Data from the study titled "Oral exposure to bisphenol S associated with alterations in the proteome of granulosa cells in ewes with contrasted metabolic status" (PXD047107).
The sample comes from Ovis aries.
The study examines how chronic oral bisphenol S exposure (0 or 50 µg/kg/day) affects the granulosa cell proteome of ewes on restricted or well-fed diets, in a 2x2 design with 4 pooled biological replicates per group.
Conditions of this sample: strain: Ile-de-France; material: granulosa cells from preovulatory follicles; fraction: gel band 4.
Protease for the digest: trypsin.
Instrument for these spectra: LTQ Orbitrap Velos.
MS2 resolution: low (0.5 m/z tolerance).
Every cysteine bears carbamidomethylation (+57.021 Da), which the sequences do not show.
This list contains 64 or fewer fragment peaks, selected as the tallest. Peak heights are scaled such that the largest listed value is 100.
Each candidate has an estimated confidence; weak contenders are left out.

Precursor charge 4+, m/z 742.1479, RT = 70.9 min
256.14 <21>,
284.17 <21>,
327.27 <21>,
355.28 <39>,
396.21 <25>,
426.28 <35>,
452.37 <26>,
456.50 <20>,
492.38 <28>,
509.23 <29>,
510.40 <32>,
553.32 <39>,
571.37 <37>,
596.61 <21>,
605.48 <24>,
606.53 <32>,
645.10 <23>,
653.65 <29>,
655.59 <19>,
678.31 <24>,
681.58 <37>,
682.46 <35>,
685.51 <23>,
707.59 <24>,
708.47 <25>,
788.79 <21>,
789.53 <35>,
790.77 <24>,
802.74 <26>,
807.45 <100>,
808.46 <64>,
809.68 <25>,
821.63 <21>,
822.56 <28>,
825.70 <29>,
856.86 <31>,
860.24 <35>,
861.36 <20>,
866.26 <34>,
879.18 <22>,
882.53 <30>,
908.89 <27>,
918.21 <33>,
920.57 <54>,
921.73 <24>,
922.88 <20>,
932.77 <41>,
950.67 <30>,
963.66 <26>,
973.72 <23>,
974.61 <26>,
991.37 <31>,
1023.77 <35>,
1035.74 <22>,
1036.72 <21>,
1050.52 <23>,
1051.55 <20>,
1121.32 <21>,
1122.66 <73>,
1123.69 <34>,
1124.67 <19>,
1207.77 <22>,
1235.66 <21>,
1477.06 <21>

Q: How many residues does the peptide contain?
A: The peptide is 29 residues long.

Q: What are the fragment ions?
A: 284.17 = y2+; 355.28 = y3+; 426.28 = b5+; 492.38 = y4+; 510.40 = b11++; 605.48 = y5+; 655.59 = b7+; 708.47 = b8-H2O+; 802.74 = y15++; 807.45 = y7+; 808.46 = y7+ 13C; 825.70 = b9+ or b25+++; 860.24 = y16++; 866.26 = b18++; 882.53 = b10+; 920.57 = y8+; 921.73 = y8+ 13C; 932.77 = y27+++; 1023.77 = b21++; 1122.66 = y10+; 1235.66 = y11+

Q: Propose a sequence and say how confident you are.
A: {"VAAALTKAVGHLDDLPGTLSDLSDLHAHK": "99%"}

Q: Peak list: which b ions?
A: b5, b7, b10, b11, b18 and b21.

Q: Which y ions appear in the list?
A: y2, y3, y4, y5, y7, y8, y10, y11, y15, y16 and y27.

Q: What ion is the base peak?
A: mz=807.45; ion=y7+; description=the last 7 residues (SDLHAHK), charge 1+